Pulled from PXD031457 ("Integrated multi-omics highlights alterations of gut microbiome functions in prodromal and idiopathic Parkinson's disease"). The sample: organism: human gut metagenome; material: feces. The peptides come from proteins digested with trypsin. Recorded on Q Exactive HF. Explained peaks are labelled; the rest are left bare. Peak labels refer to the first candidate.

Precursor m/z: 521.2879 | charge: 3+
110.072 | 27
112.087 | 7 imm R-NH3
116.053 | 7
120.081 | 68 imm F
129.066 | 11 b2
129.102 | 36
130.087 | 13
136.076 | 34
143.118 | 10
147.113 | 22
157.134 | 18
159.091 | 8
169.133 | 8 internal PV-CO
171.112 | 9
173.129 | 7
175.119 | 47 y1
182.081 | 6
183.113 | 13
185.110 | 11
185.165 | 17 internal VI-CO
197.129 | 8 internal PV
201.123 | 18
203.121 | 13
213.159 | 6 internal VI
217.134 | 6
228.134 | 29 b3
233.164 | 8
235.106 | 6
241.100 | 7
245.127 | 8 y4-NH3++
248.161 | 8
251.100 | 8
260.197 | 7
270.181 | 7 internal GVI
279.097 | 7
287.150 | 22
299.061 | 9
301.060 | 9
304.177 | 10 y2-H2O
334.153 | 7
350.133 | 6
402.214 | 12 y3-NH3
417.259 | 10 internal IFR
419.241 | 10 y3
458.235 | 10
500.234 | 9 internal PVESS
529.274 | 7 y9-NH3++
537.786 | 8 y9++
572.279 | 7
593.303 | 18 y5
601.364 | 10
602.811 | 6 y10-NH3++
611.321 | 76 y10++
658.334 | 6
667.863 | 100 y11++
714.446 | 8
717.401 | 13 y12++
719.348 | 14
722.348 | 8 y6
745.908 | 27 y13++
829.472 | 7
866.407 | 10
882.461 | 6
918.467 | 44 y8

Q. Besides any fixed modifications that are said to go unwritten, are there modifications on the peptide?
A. No, there is none to report.

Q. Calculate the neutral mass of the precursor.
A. 1560.842 Da. Working: subtract the proton mass 1.00728 from the m/z, then multiply by 3.

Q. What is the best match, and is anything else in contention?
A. AGVIFRPVESSPFR, 99%

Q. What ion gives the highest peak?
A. m/z 667.863 represents y11++, namely the last 11 residues (IFRPVESSPFR), charge 2+.

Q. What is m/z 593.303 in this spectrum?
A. The identity of the m/z 593.303 peak is y5: the last 5 residues (SSPFR), charge 1+.